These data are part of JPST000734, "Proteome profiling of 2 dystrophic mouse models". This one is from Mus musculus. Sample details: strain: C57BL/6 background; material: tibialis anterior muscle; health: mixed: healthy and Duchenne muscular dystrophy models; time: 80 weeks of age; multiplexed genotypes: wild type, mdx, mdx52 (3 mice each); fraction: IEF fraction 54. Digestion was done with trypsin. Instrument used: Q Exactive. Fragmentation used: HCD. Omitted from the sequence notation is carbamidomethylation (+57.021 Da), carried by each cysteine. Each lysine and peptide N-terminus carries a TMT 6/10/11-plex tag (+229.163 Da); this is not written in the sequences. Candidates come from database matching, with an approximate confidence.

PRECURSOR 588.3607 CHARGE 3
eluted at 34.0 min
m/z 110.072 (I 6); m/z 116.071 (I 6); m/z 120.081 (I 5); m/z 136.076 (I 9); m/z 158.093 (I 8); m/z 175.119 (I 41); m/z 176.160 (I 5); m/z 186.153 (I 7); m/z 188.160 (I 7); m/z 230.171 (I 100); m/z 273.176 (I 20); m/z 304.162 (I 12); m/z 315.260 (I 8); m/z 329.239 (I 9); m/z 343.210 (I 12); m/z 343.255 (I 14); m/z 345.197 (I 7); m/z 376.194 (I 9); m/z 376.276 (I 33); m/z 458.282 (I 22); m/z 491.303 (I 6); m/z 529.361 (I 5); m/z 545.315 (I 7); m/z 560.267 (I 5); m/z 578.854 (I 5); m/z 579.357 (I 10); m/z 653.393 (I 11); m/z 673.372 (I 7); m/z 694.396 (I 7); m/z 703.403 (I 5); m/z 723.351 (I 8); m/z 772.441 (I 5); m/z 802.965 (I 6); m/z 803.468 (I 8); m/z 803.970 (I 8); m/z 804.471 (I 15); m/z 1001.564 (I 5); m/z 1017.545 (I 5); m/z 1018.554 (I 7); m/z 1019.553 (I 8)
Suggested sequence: LDSIKQEDK [0.90]
PTMs: only the fixed ones
Formula: C69[13C]12H138N15[15N]3O24
Bonds covered: 5 of 8
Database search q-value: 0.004
Protein: Papilin (Papln, Q9EPX2)
Location: 164-172
Protein's organism: Mus musculus
Precursor neutral mass: 1762.060 Da
Residues whose order the peaks leave open: I4-E7
What each peak is:
  376.276 y1
  491.303 y2
  653.393 y7++
  343.255 b1
  458.282 b2
  545.315 b3
  694.396 b8++
  315.260 a1
  230.171 tag ion